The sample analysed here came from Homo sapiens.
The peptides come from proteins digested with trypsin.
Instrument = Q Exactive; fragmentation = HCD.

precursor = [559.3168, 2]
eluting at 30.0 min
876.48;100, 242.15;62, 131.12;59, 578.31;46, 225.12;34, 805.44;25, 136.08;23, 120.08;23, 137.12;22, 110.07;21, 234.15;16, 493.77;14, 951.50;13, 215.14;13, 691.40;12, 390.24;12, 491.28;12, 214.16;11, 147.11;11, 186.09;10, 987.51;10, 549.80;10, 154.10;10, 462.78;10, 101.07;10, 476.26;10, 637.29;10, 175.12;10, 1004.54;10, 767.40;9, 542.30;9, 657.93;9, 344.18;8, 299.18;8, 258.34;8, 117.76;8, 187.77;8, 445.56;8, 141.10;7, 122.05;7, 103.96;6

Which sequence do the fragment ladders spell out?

A precursor at m/z 559.3168 with charge 2+ means a neutral mass of 1116.619 Da.

y series, read from the C-terminus, starting from water plus a proton (19.018):
y1 147.11: +128.09 = K
y2 234.15: +87.04 = S
y? 390.24: +156.09 = possibly R, or G + V
y? 491.28: +101.04 = T
y? 578.31: +87.03 = S
y? 691.40: +113.09 = L/I
y? 805.44: +114.04 = N
y? 876.48: +71.04 = A
y? 1004.54: +128.06 = Q
The whole peptide (MH+) lies 113.09 above the last y ion, matching L/I

Sequence with mass gaps: LQANLST(156.09 Da)SK. L stands for leucine or isoleucine, which have the same mass.

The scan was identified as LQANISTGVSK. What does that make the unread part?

156.09: GV, 156.090 by calculation
Peptide mass: 1116.614 Da (calculated).

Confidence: 99%
Assigned peaks: 876.48 -> y9 | 242.15 -> b2 | 578.31 -> y6 | 225.12 -> b2-NH3 | 805.44 -> y8 | 234.15 -> y2 | 493.77 -> y10-H2O^2 | 691.40 -> y7 | 390.24 -> y4 | 491.28 -> y5 | 214.16 -> a2 | 147.11 -> y1 | 186.09 -> int(AN) | 987.51 -> y10-NH3 | 101.07 -> Imm-Q | 1004.54 -> y10 | 767.40 -> b8-H2O